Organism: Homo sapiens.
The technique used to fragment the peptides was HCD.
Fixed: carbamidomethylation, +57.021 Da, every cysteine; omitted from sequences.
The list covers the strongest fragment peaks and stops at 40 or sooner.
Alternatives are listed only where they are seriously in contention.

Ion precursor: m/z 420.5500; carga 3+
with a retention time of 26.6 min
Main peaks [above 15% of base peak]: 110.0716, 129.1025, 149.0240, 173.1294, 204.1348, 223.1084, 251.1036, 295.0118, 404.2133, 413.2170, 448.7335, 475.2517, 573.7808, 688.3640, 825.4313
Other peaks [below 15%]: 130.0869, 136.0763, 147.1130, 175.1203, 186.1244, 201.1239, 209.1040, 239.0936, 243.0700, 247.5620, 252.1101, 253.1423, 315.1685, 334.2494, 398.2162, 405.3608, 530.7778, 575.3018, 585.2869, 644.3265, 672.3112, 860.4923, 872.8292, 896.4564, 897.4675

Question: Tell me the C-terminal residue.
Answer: The residue is lysine (K).

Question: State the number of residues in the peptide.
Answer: It contains 12 residues.

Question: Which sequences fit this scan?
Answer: ISYAHNVAAQ[Deamidated]GK
P(correct): 99%

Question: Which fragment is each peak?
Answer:
Imm-H: 110.0716
y1-H2O: 129.1025
y1-NH3: 130.0869
Imm-Y: 136.0763
y1: 147.1130
a2: 173.1294
y2-H2O: 186.1244
b2: 201.1239
y2: 204.1348
internal AH: 209.1040
internal SY-CO: 223.1084
internal SY: 251.1036
internal HN: 252.1101
y3-H2O: 315.1685
y4: 404.2133
y8^2: 413.2170
y9^2: 448.7335
y5: 475.2517
y11^2: 573.7808
y7: 688.3640
y9: 896.4564
y9 13C: 897.4675

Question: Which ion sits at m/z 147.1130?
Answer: The signal at m/z 147.1130 is annotated y1: the last residue (K), charge 1+.

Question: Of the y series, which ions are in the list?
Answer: y1, y2, y4, y5, y7, y8, y9 and y11.